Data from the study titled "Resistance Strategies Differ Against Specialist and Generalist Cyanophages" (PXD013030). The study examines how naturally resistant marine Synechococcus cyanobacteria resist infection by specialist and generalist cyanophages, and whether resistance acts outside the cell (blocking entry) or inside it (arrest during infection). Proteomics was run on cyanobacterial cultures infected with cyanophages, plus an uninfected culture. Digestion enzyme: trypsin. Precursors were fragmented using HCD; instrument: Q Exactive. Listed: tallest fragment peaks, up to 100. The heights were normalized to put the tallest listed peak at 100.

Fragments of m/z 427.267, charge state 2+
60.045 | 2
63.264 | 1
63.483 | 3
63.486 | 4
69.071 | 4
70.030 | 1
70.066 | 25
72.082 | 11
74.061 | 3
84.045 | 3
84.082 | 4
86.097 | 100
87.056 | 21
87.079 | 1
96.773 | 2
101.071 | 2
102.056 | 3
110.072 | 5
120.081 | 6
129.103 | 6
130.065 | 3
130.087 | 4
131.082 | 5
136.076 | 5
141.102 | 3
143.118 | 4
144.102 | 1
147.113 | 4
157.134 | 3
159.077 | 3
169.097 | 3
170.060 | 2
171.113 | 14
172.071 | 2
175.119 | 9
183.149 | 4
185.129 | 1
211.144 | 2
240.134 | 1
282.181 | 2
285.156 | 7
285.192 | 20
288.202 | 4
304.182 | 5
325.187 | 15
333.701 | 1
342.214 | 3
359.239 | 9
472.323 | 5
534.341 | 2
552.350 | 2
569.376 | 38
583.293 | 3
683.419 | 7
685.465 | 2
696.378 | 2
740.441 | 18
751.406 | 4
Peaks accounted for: 175.119 y1; 288.202 y2; 359.239 y3; 472.323 y4; 569.376 y5; 285.192 y5^2; 683.419 y6; 342.214 y6^2; 740.441 y7; 171.113 b2; 285.156 b3; 552.350 y5-NH3; 333.701 y6-NH3^2; 143.118 a2; 157.134 int LA-CO; 172.071 int GN; 183.149 int PL-CO; 185.129 int LA; 211.144 int PL; 282.181 int PLA; 325.187 int NPL; 70.066 imm. P; 86.097 imm. L/I; 87.056 imm. N
ID: IGNPLALR
Estimated confidence: 0.99
Modifications: none
Calculated mass: 852.5181 Da
Share of listed intensity explained: 74%
Backbone bonds with an ion: 7 of 7
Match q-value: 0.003
Measured neutral mass: 852.519 Da
Cleavage: one end was not made by the enzyme
Stretches of unproven order: none